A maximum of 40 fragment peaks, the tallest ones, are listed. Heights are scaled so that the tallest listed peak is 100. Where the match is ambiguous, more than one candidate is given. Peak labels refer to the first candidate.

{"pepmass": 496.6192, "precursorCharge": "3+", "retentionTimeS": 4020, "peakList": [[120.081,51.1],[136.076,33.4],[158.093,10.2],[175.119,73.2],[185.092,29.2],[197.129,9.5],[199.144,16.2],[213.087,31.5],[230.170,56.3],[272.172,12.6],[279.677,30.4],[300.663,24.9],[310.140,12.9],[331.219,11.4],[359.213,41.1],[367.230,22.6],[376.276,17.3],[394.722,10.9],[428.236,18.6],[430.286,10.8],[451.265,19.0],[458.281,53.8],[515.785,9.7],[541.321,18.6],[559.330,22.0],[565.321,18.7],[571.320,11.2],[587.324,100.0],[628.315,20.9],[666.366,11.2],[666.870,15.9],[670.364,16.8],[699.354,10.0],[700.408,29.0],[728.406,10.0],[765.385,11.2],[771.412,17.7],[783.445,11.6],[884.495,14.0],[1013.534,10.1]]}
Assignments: 175.119 is y1; 331.219 is y2; 279.677 is y4++; 394.722 is y6++; 451.265 is y7++; 515.785 is y8++; 565.321 is y9++; 359.213 is b1; 458.281 is b2; 587.324 is b3; 700.408 is b4; 158.093 is y1-NH3; 428.236 is y3-NH3; 541.321 is y4-NH3; 670.364 is y5-NH3; 771.412 is y6-NH3; 884.495 is y7-NH3; 1013.534 is y8-NH3; 783.445 is b5-H2O; 430.286 is a2; 559.330 is a3; 230.170 is tag ion
Proposed sequence: [TMT6plex]-EVELTEINRR (0.99)
Calculated monoisotopic mass: 1486.8306 Da
Intensity explained: 63%
Cleavages seen: 7 of 9
Neutral mass: 1486.836 Da
Order not shown by the fragments: T5-E6, I7-N8

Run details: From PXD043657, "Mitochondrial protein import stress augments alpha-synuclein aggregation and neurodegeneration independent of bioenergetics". The sample material stems from Mus musculus. Recorded for this sample: material: spinal cord, Triton X-100 insoluble fraction; extract: 0.5% Triton X-100 insoluble fraction. Enzyme: trypsin. Source instrument: Orbitrap Fusion Lumos.